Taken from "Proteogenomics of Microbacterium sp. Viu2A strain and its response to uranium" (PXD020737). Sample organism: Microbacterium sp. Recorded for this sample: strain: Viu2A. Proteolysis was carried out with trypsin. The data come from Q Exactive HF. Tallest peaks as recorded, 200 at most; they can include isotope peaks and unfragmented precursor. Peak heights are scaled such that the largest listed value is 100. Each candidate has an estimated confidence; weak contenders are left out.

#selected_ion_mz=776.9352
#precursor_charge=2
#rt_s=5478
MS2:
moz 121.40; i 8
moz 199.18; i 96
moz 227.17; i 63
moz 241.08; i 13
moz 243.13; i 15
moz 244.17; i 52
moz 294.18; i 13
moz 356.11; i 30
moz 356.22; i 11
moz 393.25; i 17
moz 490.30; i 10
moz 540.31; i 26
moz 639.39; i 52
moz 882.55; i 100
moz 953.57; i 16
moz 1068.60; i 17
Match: LLEEDAPPVVFVPK 0.99
Modified residues: none | Theoretical neutral mass: 1551.8548 Da | Precursor error: +0.6 ppm | Intensity explained: 91%
Peaks accounted for:
| m/z | ion |
|---|---|
| 199.18 | a2 |
| 227.17 | b2 |
| 243.13 | int LE |
| 244.17 | y2 |
| 294.18 | int PPV |
| 356.22 | b3 |
| 393.25 | y7^2 |
| 490.30 | y4 |
| 540.31 | int PPVVF |
| 639.39 | int PPVVFV |
| 882.55 | y8 |
| 953.57 | y9 |
| 1068.60 | y10 |